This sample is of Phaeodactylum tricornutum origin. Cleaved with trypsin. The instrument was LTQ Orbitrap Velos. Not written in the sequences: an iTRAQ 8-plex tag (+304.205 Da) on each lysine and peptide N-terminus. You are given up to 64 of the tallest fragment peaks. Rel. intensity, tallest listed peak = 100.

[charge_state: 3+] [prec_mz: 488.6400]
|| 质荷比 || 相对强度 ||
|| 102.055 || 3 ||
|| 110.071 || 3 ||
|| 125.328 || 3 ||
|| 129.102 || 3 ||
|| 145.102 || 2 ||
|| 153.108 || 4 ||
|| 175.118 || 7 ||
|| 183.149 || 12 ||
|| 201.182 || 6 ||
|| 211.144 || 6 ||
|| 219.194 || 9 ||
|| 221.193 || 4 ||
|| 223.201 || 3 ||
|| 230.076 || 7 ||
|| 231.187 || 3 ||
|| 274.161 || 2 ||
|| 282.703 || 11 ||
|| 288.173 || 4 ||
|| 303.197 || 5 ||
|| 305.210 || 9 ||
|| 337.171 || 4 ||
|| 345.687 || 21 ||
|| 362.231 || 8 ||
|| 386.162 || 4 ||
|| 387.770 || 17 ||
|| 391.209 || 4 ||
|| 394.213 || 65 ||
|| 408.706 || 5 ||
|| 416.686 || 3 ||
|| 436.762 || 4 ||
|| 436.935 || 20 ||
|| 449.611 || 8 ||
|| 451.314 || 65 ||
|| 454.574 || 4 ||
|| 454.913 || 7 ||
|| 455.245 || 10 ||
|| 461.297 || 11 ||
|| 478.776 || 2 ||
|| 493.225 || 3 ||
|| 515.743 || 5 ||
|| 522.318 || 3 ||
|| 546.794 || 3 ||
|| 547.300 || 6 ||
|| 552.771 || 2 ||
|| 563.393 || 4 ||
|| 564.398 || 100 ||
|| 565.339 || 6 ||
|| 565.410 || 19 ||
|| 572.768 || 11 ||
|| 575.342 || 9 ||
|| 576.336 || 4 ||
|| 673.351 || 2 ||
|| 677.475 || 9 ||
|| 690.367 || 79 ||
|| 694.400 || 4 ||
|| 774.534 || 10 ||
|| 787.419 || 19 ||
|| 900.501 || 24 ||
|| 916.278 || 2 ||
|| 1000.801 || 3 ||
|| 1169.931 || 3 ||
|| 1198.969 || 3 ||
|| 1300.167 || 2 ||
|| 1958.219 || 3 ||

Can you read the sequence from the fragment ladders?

The precursor is at m/z 488.6400, its charge is 3+, and its neutral mass is 1462.898 Da.

Starting from water plus a proton (19.018), the y series reads from the C-terminus:
y1 451.314: +432.296 = K(+304.21)
y2 564.398: +113.084 = L/I
y3 677.475: +113.077 = L/I
y4 774.534: +97.059 = P
From: last y ion; to: whole peptide (MH+); difference: 689.37 = a gap, not read here

b ions in order from the N-terminus, measured from a proton (1.007):
b1 362.231: +361.224 = G with the terminal +304.21
b2 461.297: +99.066 = V
b3 575.342: +114.045 = N
b4 690.367: +115.025 = D
b5 787.419: +97.052 = P
b6 900.501: +113.082 = L/I
Whole peptide (MH+, less water) minus the last b ion: 545.39 = a gap that could be K(+304.21) + L/I

Calculated mass 1462.897 Da; matched peptide GVNDPILK. The steps do not tell L from I, so the letters chosen there are not shown by the ladders.

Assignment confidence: very high
Fragment matches:
564.40: y2
690.37: b4
451.31: y1
900.50: b6
787.42: b5
387.77: y4²⁺
183.15: internal-PI-CO
282.70: y2²⁺
461.30: b2
774.53: y4
305.21: tag ion
575.34: b3
677.48: y3
362.23: b1
230.08: internal-ND
211.14: internal-PI